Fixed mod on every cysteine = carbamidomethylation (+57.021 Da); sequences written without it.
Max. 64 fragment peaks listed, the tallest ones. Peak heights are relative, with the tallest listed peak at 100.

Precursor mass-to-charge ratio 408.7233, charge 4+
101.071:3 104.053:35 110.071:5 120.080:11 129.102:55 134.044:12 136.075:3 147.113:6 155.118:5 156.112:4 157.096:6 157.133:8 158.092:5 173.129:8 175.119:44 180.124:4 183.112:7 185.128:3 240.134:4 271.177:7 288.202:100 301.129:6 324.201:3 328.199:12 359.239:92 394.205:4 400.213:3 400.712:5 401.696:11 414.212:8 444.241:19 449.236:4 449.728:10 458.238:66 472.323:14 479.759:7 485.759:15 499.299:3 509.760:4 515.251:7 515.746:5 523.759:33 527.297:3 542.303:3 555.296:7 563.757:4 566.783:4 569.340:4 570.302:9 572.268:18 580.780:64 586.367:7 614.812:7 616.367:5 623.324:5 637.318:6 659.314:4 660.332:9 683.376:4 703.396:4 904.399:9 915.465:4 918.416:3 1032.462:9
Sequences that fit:
  KQMERELMNLAIR [very strong]
Modified residues: none; Theoretical neutral mass: 1630.8647 Da; Intensity explained: 65%; Bonds covered: 7 of 12; Neutral mass: 1630.864 Da; Order not fixed by the main ion series: K1-E6
Fragment annotation: Q immonium at 101.071 | M immonium at 104.053 | b2-H2O(2+) at 120.080 | internal LA-CO at 157.133 | y1-NH3 at 158.092 | y1 at 175.119 | y3(2+) at 180.124 | internal LA at 185.128 | b2-NH3 at 240.134 | y2-NH3 at 271.177 | y2 at 288.202 | y3 at 359.239 | b6(2+) at 401.696 | b7-H2O(2+) at 449.236 | b7-NH3(2+) at 449.728 | b7(2+) at 458.238 | y4 at 472.323 | b8(2+) at 523.759 | y5-NH3 at 569.340 | b9-NH3(2+) at 572.268 | b9(2+) at 580.780 | y5 at 586.367 | b10(2+) at 637.318 | b7 at 915.465

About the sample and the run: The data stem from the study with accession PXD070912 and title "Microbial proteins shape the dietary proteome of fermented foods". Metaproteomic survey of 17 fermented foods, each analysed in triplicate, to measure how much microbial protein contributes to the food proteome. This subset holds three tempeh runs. The sample: material: tempeh; extract: SDS lysate, S-Trap tryptic peptides. For digestion, trypsin was used. Instrument used: Orbitrap Exploris 480. Fragmentation used: HCD.